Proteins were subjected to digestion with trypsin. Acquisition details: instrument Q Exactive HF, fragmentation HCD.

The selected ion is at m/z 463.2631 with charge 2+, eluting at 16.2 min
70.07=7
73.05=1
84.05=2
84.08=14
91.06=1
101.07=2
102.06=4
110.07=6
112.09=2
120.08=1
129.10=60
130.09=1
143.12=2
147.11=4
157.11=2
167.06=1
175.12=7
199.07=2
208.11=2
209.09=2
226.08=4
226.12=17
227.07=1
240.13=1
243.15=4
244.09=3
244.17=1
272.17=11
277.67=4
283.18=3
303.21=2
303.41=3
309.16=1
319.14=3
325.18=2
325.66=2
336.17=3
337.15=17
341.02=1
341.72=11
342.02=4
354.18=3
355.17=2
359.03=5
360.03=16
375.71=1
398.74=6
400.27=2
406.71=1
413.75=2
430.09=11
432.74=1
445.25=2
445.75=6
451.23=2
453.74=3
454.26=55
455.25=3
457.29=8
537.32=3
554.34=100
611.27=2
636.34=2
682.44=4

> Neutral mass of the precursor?
924.512 Da, found by subtracting 1.00728 from the m/z and multiplying the difference by 2.

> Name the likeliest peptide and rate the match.
  ENKPGKPR (high)

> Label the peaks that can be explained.
* 175.12 = y1
* 272.17 = y2
* 400.27 = y3
* 457.29 = y4
* 554.34 = y5
* 277.67 = y5 2+
* 682.44 = y6
* 341.72 = y6 2+
* 398.74 = y7 2+
* 244.09 = b2
* 157.11 = y1-H2O
* 537.32 = y5-NH3
* 226.08 = b2-H2O
* 227.07 = b2-NH3
* 354.18 = b3-H2O
* 355.17 = b3-NH3
* 451.23 = b4-H2O
* 226.12 = b4-H2O 2+
* 636.34 = b6-H2O
* 102.06 = a1
* 454.26 = precursor-H2O 2+
* 243.15 = int(NK)
* 283.18 = int(KPG)
* 70.07 = P immonium
* 84.05 = E-H2O immonium
* 84.08 = K-NH3 immonium
* 112.09 = R-NH3 immonium

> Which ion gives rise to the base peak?
m/z 554.34 is y5: the last 5 residues (PGKPR), charge 1+.

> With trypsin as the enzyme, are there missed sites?
None were missed.

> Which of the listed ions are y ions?
y1, y2, y3, y4, y5, y6 and y7.

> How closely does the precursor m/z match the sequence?
Theory gives m/z 463.2643; the error is then -2.7 ppm.